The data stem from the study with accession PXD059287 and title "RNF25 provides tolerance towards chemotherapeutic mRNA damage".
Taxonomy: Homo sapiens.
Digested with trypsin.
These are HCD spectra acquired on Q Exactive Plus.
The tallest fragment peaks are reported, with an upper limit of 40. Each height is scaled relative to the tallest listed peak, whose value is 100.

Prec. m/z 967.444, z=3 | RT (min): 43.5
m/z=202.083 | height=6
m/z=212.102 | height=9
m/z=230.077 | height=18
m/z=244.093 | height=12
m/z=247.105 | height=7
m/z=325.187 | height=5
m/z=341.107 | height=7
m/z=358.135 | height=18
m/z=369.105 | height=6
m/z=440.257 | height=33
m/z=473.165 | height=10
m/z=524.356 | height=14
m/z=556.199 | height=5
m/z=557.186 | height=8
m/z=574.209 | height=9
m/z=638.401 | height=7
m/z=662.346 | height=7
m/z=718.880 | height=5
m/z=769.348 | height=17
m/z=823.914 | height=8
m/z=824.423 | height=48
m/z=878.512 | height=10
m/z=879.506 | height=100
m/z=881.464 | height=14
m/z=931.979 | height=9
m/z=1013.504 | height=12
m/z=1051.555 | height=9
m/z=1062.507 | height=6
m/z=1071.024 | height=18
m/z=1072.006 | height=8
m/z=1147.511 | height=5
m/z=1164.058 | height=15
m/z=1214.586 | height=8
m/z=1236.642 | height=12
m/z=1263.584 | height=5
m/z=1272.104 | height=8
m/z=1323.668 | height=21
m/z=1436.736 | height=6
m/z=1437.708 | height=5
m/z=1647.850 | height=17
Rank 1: NDQDTWDYTNPNLSGQGDPGSNPNK[+4.0251]R[+6.0201], firm
Chemical formula: C113[13C]6H172[2H]4N38O47; Intensity explained: 88%; Cleavages seen: 16 of 25; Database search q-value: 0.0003; Taxon: Homo sapiens; Measured neutral mass: 2899.310 Da
Matched peaks: 524.356: y4 | 638.401: y5 | 879.506: y8 | 440.257: y8^2 | 1051.555: y10 | 1236.642: y12 | 1323.668: y13 | 662.346: y13^2 | 1436.736: y14 | 718.880: y14^2 | 1647.850: y16 | 824.423: y16^2 | 881.464: y17^2 | 931.979: y18^2 | 1013.504: y19^2 | 1071.024: y20^2 | 1164.058: y21^2 | 1214.586: y22^2 | 1272.104: y23^2 | 230.077: b2 | 358.135: b3 | 473.165: b4 | 574.209: b5 | 1062.507: y20-NH3^2 | 1263.584: y23-NH3^2 | 341.107: b3-NH3 | 556.199: b5-H2O | 557.186: b5-NH3 | 202.083: a2 | 212.102: int. NP | 244.093: int. DQ | 325.187: int. PNL